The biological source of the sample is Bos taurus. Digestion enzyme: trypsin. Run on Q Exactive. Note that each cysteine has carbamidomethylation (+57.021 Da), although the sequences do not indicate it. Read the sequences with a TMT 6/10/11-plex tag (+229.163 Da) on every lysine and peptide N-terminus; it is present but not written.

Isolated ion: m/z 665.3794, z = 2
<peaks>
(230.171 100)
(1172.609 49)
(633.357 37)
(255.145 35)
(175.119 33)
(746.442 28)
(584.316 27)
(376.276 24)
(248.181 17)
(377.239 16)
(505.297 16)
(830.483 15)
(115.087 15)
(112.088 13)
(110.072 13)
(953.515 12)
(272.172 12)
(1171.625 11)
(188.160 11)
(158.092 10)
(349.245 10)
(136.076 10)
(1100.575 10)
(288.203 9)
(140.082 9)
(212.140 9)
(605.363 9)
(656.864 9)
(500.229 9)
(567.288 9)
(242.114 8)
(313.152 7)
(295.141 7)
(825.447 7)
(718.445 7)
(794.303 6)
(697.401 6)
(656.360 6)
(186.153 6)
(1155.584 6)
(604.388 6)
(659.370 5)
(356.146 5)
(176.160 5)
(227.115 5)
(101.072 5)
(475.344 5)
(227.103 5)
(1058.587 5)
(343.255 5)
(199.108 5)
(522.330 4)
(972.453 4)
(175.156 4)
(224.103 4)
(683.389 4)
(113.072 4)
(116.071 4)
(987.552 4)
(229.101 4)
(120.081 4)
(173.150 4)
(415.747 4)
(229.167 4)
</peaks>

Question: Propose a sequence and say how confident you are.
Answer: FQQIPGSAPR
Certainty: 0.99

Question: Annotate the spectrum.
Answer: 175.119 -> y1, 272.172 -> y2, 584.316 -> y6, 697.401 -> y7, 953.515 -> y9, 377.239 -> b1, 505.297 -> b2, 633.357 -> b3, 746.442 -> b4, 987.552 -> b7, 1058.587 -> b8, 158.092 -> y1-NH3, 255.145 -> y2-NH3, 567.288 -> y6-NH3, 349.245 -> a1, 605.363 -> a3, 718.445 -> a4, 656.864 -> p-NH3 2+, 224.103 -> int PGS-H2O, 242.114 -> int PGS, 313.152 -> int PGSA, 101.072 -> immonium Q, 112.088 -> immonium R-NH3, 120.081 -> immonium F, 230.171 -> tag ion